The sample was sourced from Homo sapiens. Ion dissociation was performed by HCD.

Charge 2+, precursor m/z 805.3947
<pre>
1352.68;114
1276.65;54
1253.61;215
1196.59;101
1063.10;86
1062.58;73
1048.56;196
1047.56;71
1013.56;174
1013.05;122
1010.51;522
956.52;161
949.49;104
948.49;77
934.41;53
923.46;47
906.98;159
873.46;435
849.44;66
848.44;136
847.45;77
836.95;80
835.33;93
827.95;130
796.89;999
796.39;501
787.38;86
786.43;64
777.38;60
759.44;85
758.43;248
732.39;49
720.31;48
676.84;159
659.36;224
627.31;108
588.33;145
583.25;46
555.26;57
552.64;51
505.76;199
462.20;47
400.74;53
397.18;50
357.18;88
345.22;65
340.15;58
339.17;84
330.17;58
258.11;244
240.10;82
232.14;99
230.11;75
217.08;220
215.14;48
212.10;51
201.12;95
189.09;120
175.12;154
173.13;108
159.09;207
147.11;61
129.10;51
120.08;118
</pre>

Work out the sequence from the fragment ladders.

Precursor record: m/z 805.3947 | charge 2+ | neutral mass 1608.775 Da.

Series: y; read from: C-terminus; start: water plus a proton (19.018):
y1 175.12: +156.10 = R
y2 232.14: +57.02 = G
y3 345.22: +113.08 = L/I
y5 588.33: +243.11 = a gap, perhaps D + K, or G + W
y6 659.36: +71.03 = A
y7 758.43: +99.07 = V
y8 873.46: +115.03 = D
y9 1010.51: +137.05 = H
y10 1196.59: +186.08 = W
y11 1253.61: +57.02 = G
y12 1352.68: +99.07 = V
Interval from the last y ion to the full peptide (MH+): 257.10 = a gap, perhaps A + W, or C(+57.02) + P, or E + Q

b ions in order from the N-terminus, measured from a proton (1.007):
b2 258.11: +257.10 = a gap, perhaps A + W, or C(+57.02) + P, or E + Q
b3 357.18: +99.07 = V

Reading, N- to C-terminus: [257.10]VGWHDVA[243.11]LGR (unresolved stretches are given as masses). L is written for L/I.

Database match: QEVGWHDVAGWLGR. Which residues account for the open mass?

QE accounts for the 257.10 gap (calc. 257.101).
GW accounts for the 243.11 gap (calc. 243.101).
Whole peptide: calculated 1608.780 Da, measured 1608.775.

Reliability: high
Fragment matches: Imm-W 159.09 | y1 175.12 | a2 230.11 | y2 232.14 | b2-H2O 240.10 | b2 258.11 | b3-H2O 339.17 | b3-NH3 340.15 | y3 345.22 | b3 357.18 | b4-NH3 397.18 | y9++ 505.76 | b5-NH3 583.25 | y5 588.33 | y11++ 627.31 | y6 659.36 | y12++ 676.84 | b6-NH3 720.31 | y7 758.43 | parent-H2O++ 796.39 | parent-NH3++ 796.89 | b7-NH3 835.33 | y8 873.46 | b8-NH3 934.41 | y9 1010.51 | y10 1196.59 | y11 1253.61 | y12 1352.68